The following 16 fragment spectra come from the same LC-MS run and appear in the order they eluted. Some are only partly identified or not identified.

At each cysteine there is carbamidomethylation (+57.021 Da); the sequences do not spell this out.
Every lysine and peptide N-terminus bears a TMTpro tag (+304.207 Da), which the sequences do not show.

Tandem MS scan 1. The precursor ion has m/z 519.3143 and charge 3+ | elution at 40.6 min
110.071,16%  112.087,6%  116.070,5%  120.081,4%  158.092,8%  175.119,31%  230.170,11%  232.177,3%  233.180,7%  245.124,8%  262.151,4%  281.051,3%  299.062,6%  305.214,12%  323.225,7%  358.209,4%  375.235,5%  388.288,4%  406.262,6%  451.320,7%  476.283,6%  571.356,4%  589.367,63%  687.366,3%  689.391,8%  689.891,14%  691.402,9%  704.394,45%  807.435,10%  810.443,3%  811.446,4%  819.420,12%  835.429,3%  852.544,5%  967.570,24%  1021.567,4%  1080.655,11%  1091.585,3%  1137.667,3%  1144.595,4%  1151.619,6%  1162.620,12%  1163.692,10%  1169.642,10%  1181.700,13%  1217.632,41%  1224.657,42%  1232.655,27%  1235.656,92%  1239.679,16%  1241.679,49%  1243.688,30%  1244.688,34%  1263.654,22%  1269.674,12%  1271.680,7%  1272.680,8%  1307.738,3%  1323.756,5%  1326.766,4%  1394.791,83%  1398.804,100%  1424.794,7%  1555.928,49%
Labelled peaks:
175.119: y1 +R
262.151: y2 +S
375.235: y3 +L
476.283: y4 +T
589.367: y5 +L
704.394: y6 +D
819.420: y7 +D
852.544: b2 +KD
967.570: b3 +D
1080.655: b4 +L
1181.700: b5 +T
158.092: y1-NH3
245.124: y2-NH3
358.209: y3-NH3
571.356: y5-H2O
687.366: y6-NH3
1163.692: b5-H2O
1555.928: precursor
112.087: Imm-R-NH3
305.214: intact tag
Best match: KDDLTLSR (99%)
PTMs: only the fixed ones
Bond coverage: 7 of 7
From protein: Microtubule-associated protein 2 (Map2, P15146)
Location: 681-688

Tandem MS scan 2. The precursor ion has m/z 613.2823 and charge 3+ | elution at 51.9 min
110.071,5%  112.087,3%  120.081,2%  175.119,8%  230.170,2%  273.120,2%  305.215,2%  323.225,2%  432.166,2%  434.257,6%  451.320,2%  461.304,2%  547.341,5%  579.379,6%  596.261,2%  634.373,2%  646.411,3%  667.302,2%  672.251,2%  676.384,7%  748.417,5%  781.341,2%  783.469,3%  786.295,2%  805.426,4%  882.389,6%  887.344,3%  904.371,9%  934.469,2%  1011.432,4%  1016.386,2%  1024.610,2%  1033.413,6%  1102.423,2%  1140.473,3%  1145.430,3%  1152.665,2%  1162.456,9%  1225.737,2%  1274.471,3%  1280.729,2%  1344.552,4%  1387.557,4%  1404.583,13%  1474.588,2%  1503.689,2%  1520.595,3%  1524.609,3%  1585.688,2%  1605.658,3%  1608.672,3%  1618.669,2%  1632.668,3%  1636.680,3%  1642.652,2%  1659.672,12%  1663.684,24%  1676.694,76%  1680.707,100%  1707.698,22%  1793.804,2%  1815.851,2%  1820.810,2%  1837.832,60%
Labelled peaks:
175.119: y1 +R
596.261: y4 +FNC
667.302: y5 +A
781.341: y6 +N
882.389: y7 +T
1033.413: y8 +E[Cation:Na]
1162.456: y9 +E
1404.583: y11 +LE
434.257: b1 +E
547.341: b2 +L
676.384: b3 +E
805.426: b4 +E
1503.689: b10
432.166: y3-NH3
1016.386: y8-NH3
1145.430: y9-NH3
1274.471: y10-NH3
1387.557: y11-NH3
1837.832: precursor
112.087: Imm-R-NH3
120.081: Imm-F
305.215: intact tag
Best match: ELEEETNAFNCR and a sodium ion in place of a proton (+21.982 Da), position not fixed by the fragments (90%)
From protein: Septin-8 (Septin8, B0BNF1)
Location: 390-401

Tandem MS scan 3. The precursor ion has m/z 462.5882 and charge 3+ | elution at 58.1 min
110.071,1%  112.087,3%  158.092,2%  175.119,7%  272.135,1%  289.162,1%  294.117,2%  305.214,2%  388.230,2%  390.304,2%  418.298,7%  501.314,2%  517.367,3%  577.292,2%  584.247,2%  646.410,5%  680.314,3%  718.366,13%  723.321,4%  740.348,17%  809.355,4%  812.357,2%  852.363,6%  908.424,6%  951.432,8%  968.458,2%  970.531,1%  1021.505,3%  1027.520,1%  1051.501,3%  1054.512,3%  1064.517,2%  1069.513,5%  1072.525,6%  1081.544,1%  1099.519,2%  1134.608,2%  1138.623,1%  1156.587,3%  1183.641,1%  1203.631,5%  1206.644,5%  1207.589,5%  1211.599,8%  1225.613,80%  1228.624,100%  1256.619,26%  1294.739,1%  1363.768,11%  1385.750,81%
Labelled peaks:
175.119: y1 +R
289.162: y3 +GG
388.230: y4 +V
501.314: y5 +L
718.366: y7 +GC
968.458: y9 +VE[Cation:Na]
418.298: b1 +L
517.367: b2 +V
158.092: y1-NH3
272.135: y3-NH3
852.363: y8-NH3
951.432: y9-NH3
390.304: a1
1385.750: precursor
112.087: Imm-R-NH3
305.214: intact tag
Best match: LVEGCLVGGR with a sodium ion in place of a proton (+21.982 Da); the site is not settled (40%)

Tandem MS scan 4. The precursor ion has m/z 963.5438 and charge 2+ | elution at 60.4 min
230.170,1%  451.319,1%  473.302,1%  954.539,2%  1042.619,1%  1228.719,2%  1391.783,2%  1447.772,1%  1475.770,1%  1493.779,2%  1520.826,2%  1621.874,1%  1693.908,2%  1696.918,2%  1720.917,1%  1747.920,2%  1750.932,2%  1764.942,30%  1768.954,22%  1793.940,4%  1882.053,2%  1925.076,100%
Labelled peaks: none
Best match: unknown

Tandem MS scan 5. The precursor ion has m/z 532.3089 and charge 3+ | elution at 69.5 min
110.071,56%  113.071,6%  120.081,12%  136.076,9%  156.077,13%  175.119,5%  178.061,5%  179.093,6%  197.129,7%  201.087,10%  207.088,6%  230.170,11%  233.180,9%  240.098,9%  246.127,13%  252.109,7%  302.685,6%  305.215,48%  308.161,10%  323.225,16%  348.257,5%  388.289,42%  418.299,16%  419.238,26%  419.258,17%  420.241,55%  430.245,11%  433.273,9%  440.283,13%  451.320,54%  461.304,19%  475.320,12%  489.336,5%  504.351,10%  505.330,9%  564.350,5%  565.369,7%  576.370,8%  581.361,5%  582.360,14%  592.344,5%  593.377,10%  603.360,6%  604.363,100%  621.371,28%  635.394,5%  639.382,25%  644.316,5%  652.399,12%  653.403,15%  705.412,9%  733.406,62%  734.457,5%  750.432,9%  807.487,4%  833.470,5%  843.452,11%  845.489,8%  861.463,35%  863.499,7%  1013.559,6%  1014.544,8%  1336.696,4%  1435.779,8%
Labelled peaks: none
Best match: no reliable match

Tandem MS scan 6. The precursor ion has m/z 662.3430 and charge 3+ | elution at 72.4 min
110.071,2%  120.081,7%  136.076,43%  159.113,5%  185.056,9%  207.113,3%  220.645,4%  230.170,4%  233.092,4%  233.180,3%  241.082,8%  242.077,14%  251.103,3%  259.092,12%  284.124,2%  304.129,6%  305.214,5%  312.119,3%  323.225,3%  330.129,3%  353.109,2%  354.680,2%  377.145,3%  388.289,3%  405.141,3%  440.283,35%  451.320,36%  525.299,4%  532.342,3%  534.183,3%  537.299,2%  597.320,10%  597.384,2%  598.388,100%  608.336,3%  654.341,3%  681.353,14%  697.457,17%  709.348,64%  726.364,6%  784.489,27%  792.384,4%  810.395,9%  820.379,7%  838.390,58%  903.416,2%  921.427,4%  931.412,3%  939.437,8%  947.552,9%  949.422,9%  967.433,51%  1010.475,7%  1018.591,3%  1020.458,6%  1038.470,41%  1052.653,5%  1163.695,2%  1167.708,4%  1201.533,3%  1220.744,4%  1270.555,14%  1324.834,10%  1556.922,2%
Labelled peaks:
451.320: y1 +K
598.388: y2 +F
697.457: y3 +V
784.489: y4 +S
947.552: y5 +Y
1018.591: y6 +A
709.348: b4
838.390: b5 +E
967.433: b6 +E
1038.470: b7 +A
1201.533: b8 +Y
820.379: b5-H2O
949.422: b6-H2O
1020.458: b7-H2O
1270.555: b9-H2O
681.353: a4
810.395: a5
939.437: a6
1010.475: a7
233.092: YS-H2O internal
241.082: EE-H2O internal
251.103: YS internal
259.092: EE internal
312.119: EEA-H2O internal
330.129: EEA internal
120.081: Imm-F
136.076: Imm-Y
305.214: intact tag
Best match: SN[Ammonia-loss]GYEEAYSVFK (70%)

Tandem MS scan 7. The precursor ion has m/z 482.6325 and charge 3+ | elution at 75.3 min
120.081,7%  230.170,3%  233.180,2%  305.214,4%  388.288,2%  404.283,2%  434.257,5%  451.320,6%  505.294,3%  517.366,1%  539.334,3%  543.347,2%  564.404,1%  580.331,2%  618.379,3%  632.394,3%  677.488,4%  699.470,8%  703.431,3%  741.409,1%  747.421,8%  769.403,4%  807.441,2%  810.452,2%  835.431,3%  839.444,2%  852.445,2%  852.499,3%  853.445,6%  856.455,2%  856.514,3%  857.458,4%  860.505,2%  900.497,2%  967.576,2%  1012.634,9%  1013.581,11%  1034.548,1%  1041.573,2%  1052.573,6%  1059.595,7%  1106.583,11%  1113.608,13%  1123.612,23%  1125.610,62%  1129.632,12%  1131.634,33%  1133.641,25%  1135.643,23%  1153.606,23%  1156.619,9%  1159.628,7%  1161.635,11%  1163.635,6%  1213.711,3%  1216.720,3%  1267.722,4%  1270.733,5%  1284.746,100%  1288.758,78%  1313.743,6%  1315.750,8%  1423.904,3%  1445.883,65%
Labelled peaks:
451.320: y1 +K
564.404: y2 +L
677.488: y3 +L
1012.634: y6 +ALE[Cation:Na]
434.257: b1 +E
505.294: b2 +A
618.379: b3 +L
769.403: b4 +E[Cation:Na]
741.409: a4
1445.883: precursor
305.214: intact tag
Best match: EALELLK, carrying a sodium ion in place of a proton (+21.982 Da) at an undetermined site (30%); else EALELIK, carrying a sodium ion in place of a proton (+21.982 Da) at an undetermined site (5%)
Mass alone cannot separate the I and L versions.

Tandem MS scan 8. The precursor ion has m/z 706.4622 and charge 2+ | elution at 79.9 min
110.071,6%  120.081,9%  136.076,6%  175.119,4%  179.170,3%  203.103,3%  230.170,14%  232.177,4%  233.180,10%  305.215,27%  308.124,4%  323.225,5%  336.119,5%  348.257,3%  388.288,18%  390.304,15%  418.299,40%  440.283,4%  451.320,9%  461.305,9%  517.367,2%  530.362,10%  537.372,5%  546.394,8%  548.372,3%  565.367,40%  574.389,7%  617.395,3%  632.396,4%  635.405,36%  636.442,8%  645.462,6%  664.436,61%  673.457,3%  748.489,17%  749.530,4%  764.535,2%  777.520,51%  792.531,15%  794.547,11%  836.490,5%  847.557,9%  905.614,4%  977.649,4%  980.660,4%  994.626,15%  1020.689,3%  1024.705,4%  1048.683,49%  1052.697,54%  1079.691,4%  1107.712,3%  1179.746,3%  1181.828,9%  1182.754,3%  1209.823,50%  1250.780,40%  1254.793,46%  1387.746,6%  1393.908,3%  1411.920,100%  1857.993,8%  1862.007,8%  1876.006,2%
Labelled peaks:
451.320: y1 +K
635.405: y3 +T[Dehydrated]T
748.489: y4 +L
847.557: y5 +V
994.626: y6 +F
418.299: b1 +L
565.367: b2 +F
664.436: b3 +V
777.520: b4 +L
617.395: y3-H2O
390.304: a1
537.372: a2
636.442: a3
749.530: a4
1411.920: precursor
120.081: Imm-F
305.215: intact tag
Best match: LFVLT[Dehydrated]TK (45%); else LFVLTT[Dehydrated]K (45%)
Localization is not certain.
From protein: NudC domain-containing protein 1 (Nudcd1, A0A9K3Y8F7)
Location: 563-569

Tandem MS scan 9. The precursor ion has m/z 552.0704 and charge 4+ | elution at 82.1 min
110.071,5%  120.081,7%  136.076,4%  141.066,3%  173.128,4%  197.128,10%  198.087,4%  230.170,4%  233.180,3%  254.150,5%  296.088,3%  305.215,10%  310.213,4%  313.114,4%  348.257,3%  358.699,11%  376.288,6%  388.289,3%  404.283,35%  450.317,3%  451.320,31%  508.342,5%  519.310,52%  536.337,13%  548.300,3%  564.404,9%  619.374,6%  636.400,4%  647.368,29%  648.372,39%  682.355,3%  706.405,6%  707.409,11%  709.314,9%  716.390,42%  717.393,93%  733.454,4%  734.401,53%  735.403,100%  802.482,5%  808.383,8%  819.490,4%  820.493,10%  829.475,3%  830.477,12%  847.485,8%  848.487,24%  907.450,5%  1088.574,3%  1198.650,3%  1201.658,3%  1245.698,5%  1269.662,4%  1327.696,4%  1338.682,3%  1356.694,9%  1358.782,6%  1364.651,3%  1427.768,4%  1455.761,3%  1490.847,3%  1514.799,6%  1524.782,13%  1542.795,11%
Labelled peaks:
451.320: y1 +K
564.404: y2 +I
1245.698: y9
1358.782: y10 +L
404.283: b1 +V
519.310: b2 +D
647.368: b3 +Q
734.401: b4 +S
847.485: b5 +I
1269.662: b9
1356.694: b10 +S
1455.761: b11 +V
1542.795: b12 +S
716.390: b4-H2O
829.475: b5-H2O
1338.682: b10-H2O
1524.782: b12-H2O
376.288: a1
619.374: a3
706.405: a4
819.490: a5
1427.768: a11
1514.799: a12
296.088: GE[Cation:Na]S internal
305.215: intact tag
Best match: VDQSILTGESVSVIK, carrying a sodium ion in place of a proton (+21.982 Da) at an undetermined site (90%)

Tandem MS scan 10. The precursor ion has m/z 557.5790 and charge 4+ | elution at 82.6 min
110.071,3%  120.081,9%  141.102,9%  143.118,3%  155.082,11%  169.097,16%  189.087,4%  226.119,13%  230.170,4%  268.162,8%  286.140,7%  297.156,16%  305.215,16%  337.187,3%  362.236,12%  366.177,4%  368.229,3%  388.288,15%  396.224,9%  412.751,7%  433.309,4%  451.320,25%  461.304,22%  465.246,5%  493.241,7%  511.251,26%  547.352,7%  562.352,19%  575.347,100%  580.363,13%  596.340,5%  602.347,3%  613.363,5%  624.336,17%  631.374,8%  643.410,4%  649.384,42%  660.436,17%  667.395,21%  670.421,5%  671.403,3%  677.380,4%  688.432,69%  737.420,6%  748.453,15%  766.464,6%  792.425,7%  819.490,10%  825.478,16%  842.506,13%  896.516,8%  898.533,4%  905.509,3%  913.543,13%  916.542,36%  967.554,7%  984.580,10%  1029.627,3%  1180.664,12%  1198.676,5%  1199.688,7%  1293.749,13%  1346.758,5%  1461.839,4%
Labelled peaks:
451.320: y1 +K
580.363: y2 +E
649.384: y3 +S[Dehydrated]
748.453: y4 +V
819.490: y5 +A
916.542: y6 +P
1029.627: y7 +L
362.236: b1 +G
461.304: b2 +V
575.347: b3 +N
688.432: b4 +L
842.506: b6 +PG
913.543: b7 +A
984.580: b8 +A
1198.676: b10 +VD
562.352: y2-H2O
631.374: y3-H2O
898.533: y6-H2O
613.363: y9-H2O(2+)
670.421: b4-H2O
671.403: b4-NH3
825.478: b6-NH3
896.516: b7-NH3
967.554: b8-NH3
1180.664: b10-H2O
1293.749: b11-H2O
1461.839: b13-H2O
433.309: a2
547.352: a3
660.436: a4
141.102: PA-CO internal
155.082: PG internal
169.097: PA internal
226.119: PGA internal
286.140: AVD internal
297.156: PGAA internal
337.187: PAVS[Dehydrated] internal
396.224: PGAAV internal
511.251: PGAAVD internal
305.215: intact tag
1199.688: b10 M+1
Best match: GVNLPGAAVDLPAVS[Dehydrated]EK (85%); else GVNLPGAAVDLPAVSE[Dehydrated]K (5%)
Localization is not certain.
PTMs: dehydration on S15
Bond coverage: 14 of 16

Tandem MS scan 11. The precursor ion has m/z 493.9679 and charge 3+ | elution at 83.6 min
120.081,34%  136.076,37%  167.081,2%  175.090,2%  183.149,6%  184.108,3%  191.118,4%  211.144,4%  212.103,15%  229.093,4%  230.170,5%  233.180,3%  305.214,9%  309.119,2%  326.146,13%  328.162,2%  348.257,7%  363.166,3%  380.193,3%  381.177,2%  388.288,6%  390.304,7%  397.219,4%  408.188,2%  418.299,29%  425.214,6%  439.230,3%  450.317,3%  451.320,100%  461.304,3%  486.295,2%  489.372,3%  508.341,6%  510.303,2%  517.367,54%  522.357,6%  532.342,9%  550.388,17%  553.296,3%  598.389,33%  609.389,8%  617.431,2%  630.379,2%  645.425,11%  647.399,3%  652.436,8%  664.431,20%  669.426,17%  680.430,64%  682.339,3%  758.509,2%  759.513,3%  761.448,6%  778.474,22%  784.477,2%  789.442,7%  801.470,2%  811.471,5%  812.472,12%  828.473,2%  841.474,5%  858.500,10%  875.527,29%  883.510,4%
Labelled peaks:
451.320: y1 +K
598.389: y2 +F
669.426: y3 +A
418.299: b1 +L
517.367: b2 +V
680.430: b3 +Y
811.471: b4 +M
390.304: a1
489.372: a2
652.436: a3
120.081: Imm-F
136.076: Imm-Y
305.214: intact tag
Best match: LVYMAFK (99%)
PTMs: only the fixed ones
Bond coverage: 6 of 6
From protein: Dihydropyrimidinase-related protein 2 (Dpysl2, P47942)
Location: 165-171

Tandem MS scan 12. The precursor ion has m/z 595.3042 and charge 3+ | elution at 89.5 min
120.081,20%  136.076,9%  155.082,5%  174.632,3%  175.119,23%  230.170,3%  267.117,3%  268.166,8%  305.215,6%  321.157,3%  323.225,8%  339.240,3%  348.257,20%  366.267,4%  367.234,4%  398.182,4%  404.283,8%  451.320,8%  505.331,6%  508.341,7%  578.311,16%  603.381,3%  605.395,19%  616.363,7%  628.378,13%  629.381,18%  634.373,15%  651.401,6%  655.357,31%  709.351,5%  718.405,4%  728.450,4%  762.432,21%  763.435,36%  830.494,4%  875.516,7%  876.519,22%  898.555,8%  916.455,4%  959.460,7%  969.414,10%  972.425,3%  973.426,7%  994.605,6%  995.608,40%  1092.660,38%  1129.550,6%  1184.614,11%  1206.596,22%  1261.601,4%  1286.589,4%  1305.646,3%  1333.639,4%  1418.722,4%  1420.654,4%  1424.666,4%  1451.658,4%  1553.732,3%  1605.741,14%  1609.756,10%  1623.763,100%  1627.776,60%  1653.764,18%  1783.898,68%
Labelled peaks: none
Best match: no reliable match

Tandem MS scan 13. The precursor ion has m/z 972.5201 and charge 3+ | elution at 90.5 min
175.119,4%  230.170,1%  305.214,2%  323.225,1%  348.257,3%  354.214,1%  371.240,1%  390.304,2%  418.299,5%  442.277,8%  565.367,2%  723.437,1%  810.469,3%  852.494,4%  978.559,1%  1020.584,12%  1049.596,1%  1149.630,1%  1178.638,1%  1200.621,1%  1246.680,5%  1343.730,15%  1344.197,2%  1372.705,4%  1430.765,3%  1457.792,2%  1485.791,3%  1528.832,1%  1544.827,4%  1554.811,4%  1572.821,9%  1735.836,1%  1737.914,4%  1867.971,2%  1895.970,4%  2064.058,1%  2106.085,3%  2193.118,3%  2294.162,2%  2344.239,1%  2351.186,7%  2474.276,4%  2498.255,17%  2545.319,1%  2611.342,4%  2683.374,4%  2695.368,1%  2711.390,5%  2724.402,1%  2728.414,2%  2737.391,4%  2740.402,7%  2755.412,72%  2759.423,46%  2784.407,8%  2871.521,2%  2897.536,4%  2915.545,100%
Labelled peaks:
175.119: y1 +R
371.240: y3 +PV
442.277: y4 +A
852.494: y8
1020.584: y10 +PA
1149.630: y11 +E
1246.680: y12 +P
1343.730: y13 +P
1430.765: y14 +S
2106.085: y21
2193.118: y22 +S
2294.162: y23 +T
2351.186: y24 +G
2498.255: y25 +F
418.299: b1 +L
565.367: b2 +F
723.437: b4 +GT
810.469: b5 +S
978.559: b7 +PA
1049.596: b8 +A
1200.621: b9 +E[Cation:Na]
1372.705: b11 +AT
1485.791: b12 +I
1572.821: b13 +S
1895.970: b16 +PPE
2064.058: b18 +PA
2474.276: b22
2545.319: b23 +A
354.214: y3-NH3
1554.811: b13-H2O
390.304: a1
1457.792: a12
1544.827: a13
1867.971: a16
2915.545: precursor
305.214: intact tag
Best match: LFGTSPAAEATISPPEPAPALEAPVR + a sodium ion in place of a proton (+21.982 Da) (site open) (90%)
From protein: Rab-like protein 6 (Rabl6, A6JT87)
Location: 365-390

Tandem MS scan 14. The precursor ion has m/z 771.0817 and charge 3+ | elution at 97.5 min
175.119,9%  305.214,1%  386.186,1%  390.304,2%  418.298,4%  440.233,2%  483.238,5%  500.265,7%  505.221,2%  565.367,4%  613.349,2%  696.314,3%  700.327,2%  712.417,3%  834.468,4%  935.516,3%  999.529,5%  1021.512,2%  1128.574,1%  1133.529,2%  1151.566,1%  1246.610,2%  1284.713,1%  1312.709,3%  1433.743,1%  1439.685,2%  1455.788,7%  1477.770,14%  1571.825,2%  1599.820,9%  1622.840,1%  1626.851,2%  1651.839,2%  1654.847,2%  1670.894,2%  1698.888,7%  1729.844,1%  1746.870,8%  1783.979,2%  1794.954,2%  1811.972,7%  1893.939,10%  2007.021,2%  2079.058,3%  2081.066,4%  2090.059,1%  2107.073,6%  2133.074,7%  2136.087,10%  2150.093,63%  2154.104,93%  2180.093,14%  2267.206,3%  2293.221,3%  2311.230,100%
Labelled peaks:
175.119: y1 +R
500.265: y4 +PPM
613.349: y5 +I
712.417: y6 +V
999.529: y9 +TGE
1477.770: y13
1746.870: y16 +PGD
1893.939: y17 +F
418.298: b1 +I
565.367: b2 +F
834.468: b5 +PGD
935.516: b6 +T
1312.709: b9 +ILE[Cation:Na]
1599.820: b12 +TGE
1698.888: b13 +V
1811.972: b14 +I
386.186: y3-NH3
483.238: y4-NH3
1133.529: y10-NH3
1246.610: y11-NH3
1729.844: y16-NH3
390.304: a1
1284.713: a9
1571.825: a12
1670.894: a13
1783.979: a14
2311.230: precursor
305.214: intact tag
Best match: IFPGDTILETGEVIPPMR and a sodium ion in place of a proton (+21.982 Da), position not fixed by the fragments (90%)
From protein: NADH dehydrogenase [ubiquinone] 1 beta subcomplex subunit 6 (Ndufb6, A6IIR1)
Location: 104-121

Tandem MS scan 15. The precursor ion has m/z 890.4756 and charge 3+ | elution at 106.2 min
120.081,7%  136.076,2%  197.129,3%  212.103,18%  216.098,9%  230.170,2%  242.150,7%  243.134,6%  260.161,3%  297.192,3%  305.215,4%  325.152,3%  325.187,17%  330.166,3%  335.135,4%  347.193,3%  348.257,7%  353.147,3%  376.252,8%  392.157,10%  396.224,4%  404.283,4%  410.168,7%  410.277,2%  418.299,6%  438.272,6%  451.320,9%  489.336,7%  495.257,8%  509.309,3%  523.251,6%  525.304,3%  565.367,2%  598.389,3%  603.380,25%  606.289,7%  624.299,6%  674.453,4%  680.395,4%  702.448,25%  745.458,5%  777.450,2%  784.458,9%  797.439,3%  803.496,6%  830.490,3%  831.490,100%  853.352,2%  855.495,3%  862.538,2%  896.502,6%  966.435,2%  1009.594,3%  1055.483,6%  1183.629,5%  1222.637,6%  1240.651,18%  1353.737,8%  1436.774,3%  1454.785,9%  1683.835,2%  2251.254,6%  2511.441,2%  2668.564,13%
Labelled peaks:
260.161: y2 +QL
347.193: y3 +S
784.458: y7
855.495: y8 +A
376.252: b1 +A
489.336: b2 +L
603.380: b3 +N
702.448: b4 +V
831.490: b5 +E
1183.629: b9
1240.651: b10 +G
1353.737: b11 +L
1454.785: b12 +T
242.150: y2-H2O
243.134: y2-NH3
330.166: y3-NH3
1222.637: b10-H2O
1436.774: b12-H2O
1683.835: b14-H2O
348.257: a1
674.453: a4
803.496: a5
212.103: PN internal
216.098: SQ internal
325.187: PNI internal
353.147: PDGT[Dehydrated] internal
396.224: LAPN internal
410.168: PDGT[Dehydrated]G internal
438.272: PNIL internal
523.251: PDGT[Dehydrated]GL internal
525.304: PNILS internal
305.215: intact tag
Best match: ALNVEPDGT[Dehydrated]GLTCSLAPNILSQL (55%); else ALNVEPD[Dehydrated]GTGLTCSLAPNILSQL (30%)
Localization is not certain.
From protein: Peroxiredoxin-5, mitochondrial (Prdx5, Q9R063)
Location: 191-213

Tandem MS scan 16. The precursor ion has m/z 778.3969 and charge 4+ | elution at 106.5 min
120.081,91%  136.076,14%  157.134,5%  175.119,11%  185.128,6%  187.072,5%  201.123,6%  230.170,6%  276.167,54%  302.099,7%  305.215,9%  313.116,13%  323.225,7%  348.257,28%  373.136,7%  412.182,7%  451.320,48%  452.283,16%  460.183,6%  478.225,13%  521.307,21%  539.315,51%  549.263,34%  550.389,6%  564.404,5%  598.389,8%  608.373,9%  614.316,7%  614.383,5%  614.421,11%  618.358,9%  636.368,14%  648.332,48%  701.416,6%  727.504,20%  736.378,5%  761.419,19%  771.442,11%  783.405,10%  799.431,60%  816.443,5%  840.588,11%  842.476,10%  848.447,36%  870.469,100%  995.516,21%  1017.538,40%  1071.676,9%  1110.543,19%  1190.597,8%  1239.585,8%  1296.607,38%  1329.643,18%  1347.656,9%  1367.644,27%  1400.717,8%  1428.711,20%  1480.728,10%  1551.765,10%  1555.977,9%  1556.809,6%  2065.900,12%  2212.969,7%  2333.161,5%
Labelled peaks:
175.119: y1 +R
276.167: y2 +T
478.225: y4 +SD
549.263: y5 +A
648.332: y6 +V
761.419: y7 +I
848.447: y8 +S
995.516: y9 +F
1110.543: y10 +D
1239.585: y11 +E
1296.607: y12 +G
1367.644: y13 +A
1480.728: y14 +I
1551.765: y15 +A
452.283: b1 +F
539.315: b2 +S
636.368: b3 +P
799.431: b4 +Y
870.469: b5 +A
1017.538: b6 +F
1347.656: b10
521.307: b2-H2O
618.358: b3-H2O
1329.643: b10-H2O
1428.711: b11-H2O
608.373: a3
842.476: a5
157.134: LA-CO internal
185.128: LA internal
187.072: GE internal
201.123: TV internal
302.099: GED internal
373.136: AGED internal
120.081: Imm-F
136.076: Imm-Y
305.215: intact tag
Best match: FSPYAFN[Deamidated]GGTVLAIAGEDFSIVASDTR (85%)
PTMs: deamidation on N7
Bond coverage: 21 of 26
From protein: Proteasome subunit beta type-1 (Psmb1, P18421)
Location: 29-55

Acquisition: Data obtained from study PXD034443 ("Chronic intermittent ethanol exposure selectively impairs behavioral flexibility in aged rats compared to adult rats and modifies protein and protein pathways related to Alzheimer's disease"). The sample was sourced from Rattus norvegicus. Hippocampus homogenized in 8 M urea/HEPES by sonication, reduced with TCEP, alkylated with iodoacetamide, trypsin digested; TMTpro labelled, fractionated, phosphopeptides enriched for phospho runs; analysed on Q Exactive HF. Protease for the digest: trypsin. MS instrument: Q Exactive HF.